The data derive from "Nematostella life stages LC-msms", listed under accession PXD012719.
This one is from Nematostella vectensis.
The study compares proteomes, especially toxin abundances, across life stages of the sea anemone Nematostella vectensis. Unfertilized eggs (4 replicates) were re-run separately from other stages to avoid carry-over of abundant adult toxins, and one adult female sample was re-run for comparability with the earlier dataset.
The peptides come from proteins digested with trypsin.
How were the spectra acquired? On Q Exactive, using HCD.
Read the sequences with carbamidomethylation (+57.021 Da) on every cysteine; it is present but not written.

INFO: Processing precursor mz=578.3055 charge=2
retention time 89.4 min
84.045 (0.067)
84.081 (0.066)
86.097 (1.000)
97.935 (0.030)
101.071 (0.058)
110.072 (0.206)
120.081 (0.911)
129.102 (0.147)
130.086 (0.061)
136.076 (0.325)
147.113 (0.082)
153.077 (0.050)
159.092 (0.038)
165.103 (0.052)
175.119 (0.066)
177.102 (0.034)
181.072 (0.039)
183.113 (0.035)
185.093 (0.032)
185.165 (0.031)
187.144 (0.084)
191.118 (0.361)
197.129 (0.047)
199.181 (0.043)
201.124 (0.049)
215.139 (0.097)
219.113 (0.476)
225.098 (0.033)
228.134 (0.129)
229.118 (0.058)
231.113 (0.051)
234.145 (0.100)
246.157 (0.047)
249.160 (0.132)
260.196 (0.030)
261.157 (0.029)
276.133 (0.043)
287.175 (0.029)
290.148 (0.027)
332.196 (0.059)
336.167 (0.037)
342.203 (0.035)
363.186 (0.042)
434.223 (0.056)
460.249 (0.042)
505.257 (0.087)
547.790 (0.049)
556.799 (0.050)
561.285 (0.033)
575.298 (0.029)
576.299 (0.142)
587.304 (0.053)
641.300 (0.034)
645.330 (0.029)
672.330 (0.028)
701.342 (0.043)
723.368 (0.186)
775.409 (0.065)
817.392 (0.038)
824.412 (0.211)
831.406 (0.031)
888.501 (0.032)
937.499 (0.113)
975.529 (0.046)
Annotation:
- 147.113: y1
- 234.145: y2
- 363.186: y3
- 434.223: y4
- 505.257: y5
- 576.299: y6
- 723.368: y7
- 824.412: y8
- 937.499: y9
- 219.113: b2
- 332.196: b3
- 129.102: y1-H2O
- 130.086: y1-NH3
- 460.249: y9-H2O++
- 775.409: b8-H2O
- 191.118: a2
- 187.144: int(LT-CO)
- 197.129: int(LT-H2O)
- 215.139: int(LT)
- 290.148: int(FAA)
- 84.045: Imm-E-H2O
- 84.081: Imm-K-NH3
- 86.097: Imm-L/I
- 120.081: Imm-F
Ranked matches:
* FALTFAAAESK (prob. 0.99)
Theoretical neutral mass: 1154.5972 Da; Precursor mass error: -0.6 ppm; Share of listed intensity explained: 67%; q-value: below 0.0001; Source protein: Lysosome-associated membrane glycoprotein 5 (NEMVEDRAFT_v1g232242, A7RTH6); Position in protein: 108-118; Organism: Nematostella vectensis; Observed mass: 1154.596 Da